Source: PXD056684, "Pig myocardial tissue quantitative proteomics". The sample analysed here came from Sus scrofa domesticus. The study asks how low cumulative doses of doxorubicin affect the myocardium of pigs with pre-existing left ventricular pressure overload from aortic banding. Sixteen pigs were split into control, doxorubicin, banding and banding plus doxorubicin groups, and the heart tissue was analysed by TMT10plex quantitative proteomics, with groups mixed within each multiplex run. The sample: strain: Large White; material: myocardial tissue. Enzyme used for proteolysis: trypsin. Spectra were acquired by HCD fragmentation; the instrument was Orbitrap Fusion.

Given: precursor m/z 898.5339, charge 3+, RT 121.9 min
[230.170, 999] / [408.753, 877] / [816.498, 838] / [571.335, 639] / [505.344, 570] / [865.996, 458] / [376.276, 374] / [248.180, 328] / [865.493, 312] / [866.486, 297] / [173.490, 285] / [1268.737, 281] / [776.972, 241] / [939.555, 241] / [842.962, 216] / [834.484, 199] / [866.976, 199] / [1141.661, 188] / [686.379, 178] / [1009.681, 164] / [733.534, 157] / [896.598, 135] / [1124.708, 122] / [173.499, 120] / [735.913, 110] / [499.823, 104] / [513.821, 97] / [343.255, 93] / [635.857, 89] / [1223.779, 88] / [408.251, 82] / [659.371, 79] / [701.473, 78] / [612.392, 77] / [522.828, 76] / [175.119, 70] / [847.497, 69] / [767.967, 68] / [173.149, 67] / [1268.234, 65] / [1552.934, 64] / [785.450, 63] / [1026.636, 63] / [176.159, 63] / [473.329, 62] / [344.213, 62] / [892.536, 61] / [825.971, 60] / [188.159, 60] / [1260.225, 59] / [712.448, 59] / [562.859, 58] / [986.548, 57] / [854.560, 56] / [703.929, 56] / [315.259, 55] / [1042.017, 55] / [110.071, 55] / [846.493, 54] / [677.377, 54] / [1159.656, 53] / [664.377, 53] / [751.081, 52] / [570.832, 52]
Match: [+229.1629]-NK[+229.1629]DPLNETVVDLYK[+229.1629]K[+229.1629] as its M+1 isotope
Estimated probability: 0.90
Mods: a TMT 6/10/11-plex tag on the N-terminus, a TMT 6/10/11-plex tag on K2, a TMT 6/10/11-plex tag on K14 and a TMT 6/10/11-plex tag on K15
Formula: C111[13C]16H210N24[15N]4O34
Theoretical neutral mass: 2691.5982 Da
Backbone bonds with an ion: 12 of 14
Peak labels: 230.170 cleaved tag; 408.753 b3++; 816.498 b3; 505.344 y4++; 376.276 y1; 776.972 y9++; 1009.681 y4; 733.534 y2; 896.598 y3; 1124.708 y5; 513.821 b5++; 1223.779 y6; 701.473 b2; 612.392 y6++; 767.967 y9-H2O++; 1552.934 y9; 1026.636 b5; 344.213 b1; 892.536 p-NH3+++; 712.448 y8++; 562.859 y5++; 677.377 b8-NH3++